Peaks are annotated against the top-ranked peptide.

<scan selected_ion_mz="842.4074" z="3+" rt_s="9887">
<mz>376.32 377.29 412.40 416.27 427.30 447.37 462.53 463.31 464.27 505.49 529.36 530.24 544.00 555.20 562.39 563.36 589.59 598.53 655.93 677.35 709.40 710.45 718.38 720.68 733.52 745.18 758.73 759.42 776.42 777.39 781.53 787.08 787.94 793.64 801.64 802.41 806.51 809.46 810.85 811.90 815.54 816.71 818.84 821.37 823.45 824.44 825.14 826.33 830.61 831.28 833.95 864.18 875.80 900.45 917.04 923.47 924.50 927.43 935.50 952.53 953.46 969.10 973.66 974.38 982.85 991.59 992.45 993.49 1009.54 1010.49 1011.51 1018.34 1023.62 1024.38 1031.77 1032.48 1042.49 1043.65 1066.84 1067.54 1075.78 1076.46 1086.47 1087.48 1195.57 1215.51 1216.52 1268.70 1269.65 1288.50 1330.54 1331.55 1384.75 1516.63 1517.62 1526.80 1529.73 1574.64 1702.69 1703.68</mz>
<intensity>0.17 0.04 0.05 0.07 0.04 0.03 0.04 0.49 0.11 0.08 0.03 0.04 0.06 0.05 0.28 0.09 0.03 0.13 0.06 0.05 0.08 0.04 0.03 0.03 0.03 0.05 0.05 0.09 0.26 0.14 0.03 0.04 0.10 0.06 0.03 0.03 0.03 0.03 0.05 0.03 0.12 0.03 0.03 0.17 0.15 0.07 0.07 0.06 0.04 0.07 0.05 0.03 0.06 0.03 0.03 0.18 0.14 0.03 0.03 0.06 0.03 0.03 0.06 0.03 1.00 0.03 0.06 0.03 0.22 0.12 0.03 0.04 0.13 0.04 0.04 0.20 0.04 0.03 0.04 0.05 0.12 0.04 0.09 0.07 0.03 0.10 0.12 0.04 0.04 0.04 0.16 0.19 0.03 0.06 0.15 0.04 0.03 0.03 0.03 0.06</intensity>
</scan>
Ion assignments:
| m/z | ion |
|---|---|
| 376.32 | y1 |
| 377.29 | y1 13C |
| 463.31 | y2 |
| 464.27 | y2 13C |
| 505.49 | y7++ |
| 530.24 | b3 |
| 562.39 | y3 |
| 563.36 | y3 13C |
| 598.53 | y8++ |
| 655.93 | y9++ |
| 677.35 | b4 |
| 709.40 | y4 |
| 710.45 | y4 13C |
| 776.42 | b5 |
| 777.39 | b5 13C |
| 823.45 | y5 |
| 824.44 | y5 13C |
| 923.47 | b6 |
| 935.50 | y6-NH3 |
| 952.53 | y6 |
| 953.46 | y6 13C |
| 982.85 | b14++ |
| 991.59 | y7-H2O |
| 992.45 | y7-NH3 |
| 993.49 | y7-NH3 13C |
| 1009.54 | y7 |
| 1010.49 | y7 13C |
| 1075.78 | b16++ |
| 1086.47 | b7 |
| 1087.48 | b7 13C |
| 1195.57 | y8 |
| 1215.51 | b8 |
| 1330.54 | b9 |
| 1516.63 | b10 |
| 1702.69 | b12 |
Candidate sequences:
1) [+229.1629]-GDQFVFYEDWGENM[+15.9949]VSK[+229.1629] (0.99)
Calculated mass: 2524.1986 Da
Share of listed intensity explained: 56%
Cleavages seen: 14 of 16
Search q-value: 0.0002
Organism: Homo sapiens
Precursor neutral mass: 2524.200 Da
Order not shown by the fragments: G1-Q3

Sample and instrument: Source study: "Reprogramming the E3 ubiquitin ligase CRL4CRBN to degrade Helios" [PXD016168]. The analysed material came from Homo sapiens. Conditions of this sample: run type: fraction series; strain: Jurkat; material: cells; health: T-cell acute lymphoblastic leukemia cell line; time: 4 hours; tmt channels: vehicle (DMSO) x3, ALV1 1 µM, ALV2 1 µM; fraction: 4. Digestion protease: trypsin. MS instrument: Orbitrap Fusion Lumos | fragmentation: CID. Fragments were measured at unit resolution, so match them within 0.5 m/z.